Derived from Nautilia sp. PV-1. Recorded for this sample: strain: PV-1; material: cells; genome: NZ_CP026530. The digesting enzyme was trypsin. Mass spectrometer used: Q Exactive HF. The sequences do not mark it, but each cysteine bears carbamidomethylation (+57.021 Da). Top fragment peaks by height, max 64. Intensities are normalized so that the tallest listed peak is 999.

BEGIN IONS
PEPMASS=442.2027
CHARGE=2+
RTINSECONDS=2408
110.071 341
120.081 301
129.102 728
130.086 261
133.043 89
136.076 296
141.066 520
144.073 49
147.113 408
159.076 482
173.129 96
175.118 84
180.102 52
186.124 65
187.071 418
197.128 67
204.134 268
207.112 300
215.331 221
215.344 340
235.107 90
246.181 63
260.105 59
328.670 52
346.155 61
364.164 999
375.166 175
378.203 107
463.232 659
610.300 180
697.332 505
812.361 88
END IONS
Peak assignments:
m/z 147.113: y1+
m/z 204.134: y2+
m/z 364.164: y3+
m/z 463.232: y4+
m/z 610.300: y5+
m/z 697.332: y6+
m/z 812.361: y7+
m/z 187.071: b2+
m/z 129.102: y1-H2O+
m/z 130.086: y1-NH3+
m/z 186.124: y2-H2O+
m/z 346.155: y3-H2O+
m/z 159.076: a2+
m/z 207.112: internal SF-CO
m/z 235.107: internal SF
m/z 260.105: internal VC
m/z 120.081: imm. F
m/z 133.043: imm. C(cam)
Best candidate: ADSFVCGK
Match probability: 99%
Calculated monoisotopic mass: 882.3906 Da
Precursor error: +0.3 ppm
Explained intensity: 71%
Cleavages seen: 7 of 7
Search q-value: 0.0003
Order not shown by the fragments: none